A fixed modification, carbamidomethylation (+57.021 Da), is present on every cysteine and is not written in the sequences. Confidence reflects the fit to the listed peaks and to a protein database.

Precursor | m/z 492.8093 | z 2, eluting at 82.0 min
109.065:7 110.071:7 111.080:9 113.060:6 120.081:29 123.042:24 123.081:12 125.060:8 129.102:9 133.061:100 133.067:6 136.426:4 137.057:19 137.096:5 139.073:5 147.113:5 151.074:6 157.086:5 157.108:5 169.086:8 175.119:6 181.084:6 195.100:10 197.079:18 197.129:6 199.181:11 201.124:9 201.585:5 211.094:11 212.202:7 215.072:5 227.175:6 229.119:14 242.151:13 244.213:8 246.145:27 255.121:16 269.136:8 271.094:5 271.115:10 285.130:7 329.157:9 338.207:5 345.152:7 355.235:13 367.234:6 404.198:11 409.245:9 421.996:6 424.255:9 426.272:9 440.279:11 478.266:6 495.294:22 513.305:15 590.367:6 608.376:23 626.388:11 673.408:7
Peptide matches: {"QLLASIILN": 0.99}
Formula: C45H81N11O13
Monoisotopic mass: 983.6015 Da
Explained intensity: 39%
Species: Entamoeba histolytica
Precursor neutral mass: 983.604 Da
Order not fixed by the main ion series: Q1-L2
Fragment annotation:
m/z 133.061: y1
m/z 229.119: y2-NH3
m/z 242.151: b2
m/z 246.145: y2
m/z 338.207: b3-NH3
m/z 355.235: b3
m/z 409.245: b4-NH3
m/z 426.272: b4
m/z 495.294: b5-H2O
m/z 513.305: b5
m/z 608.376: b6-H2O
m/z 626.388: b6

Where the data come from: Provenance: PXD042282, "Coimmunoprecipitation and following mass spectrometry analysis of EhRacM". Sample organism: Entamoeba histolytica HM-1:IMSS. Experimental condition: strain: HM-1:IMSS; material: trophozoites; genotype: HA-EhRacM overexpression; treatment: DSP crosslinking; medium: BIS medium; extract: anti-HA co-immunoprecipitation eluate. The digesting enzyme was trypsin. Recorded on Orbitrap Fusion Lumos.